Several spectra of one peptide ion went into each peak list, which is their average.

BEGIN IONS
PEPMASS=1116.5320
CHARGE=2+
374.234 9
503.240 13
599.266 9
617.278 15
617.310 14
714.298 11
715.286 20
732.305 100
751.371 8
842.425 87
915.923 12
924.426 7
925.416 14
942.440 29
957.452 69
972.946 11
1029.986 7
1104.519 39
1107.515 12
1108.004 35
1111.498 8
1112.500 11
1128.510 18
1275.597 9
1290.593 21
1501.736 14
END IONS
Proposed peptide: SSLNTNDPLWFDPQDQVQK
Confidence in the match: 0.99
Modified residues: none | Formula: C98H146N26O34 | Calculated monoisotopic mass: 2231.0495 Da | Intensity explained: 92% | Protein match: Sucrose-phosphate synthase (SPS, P31927) | Species: Zea mays | Order taken from the database: S1-L3, P8-L9, P13-Q14, D15-Q16, V17-K19
Interpreted peaks:
374.234: y3
503.240: b5
599.266: b6-H2O
617.278: b6
617.310: y5
714.298: b7-H2O
715.286: b7-NH3
732.305: b7
842.425: y7
915.923: y15++
924.426: b9-H2O
925.416: b9-NH3
942.440: b9
957.452: y8
972.946: y16++
1104.519: y9
1107.515: parent-H2O++
1108.004: parent-NH3++
1111.498: b10-NH3
1128.510: b10
1290.593: y10

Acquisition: Organism of origin: Zea mays. The fragments were produced by CID.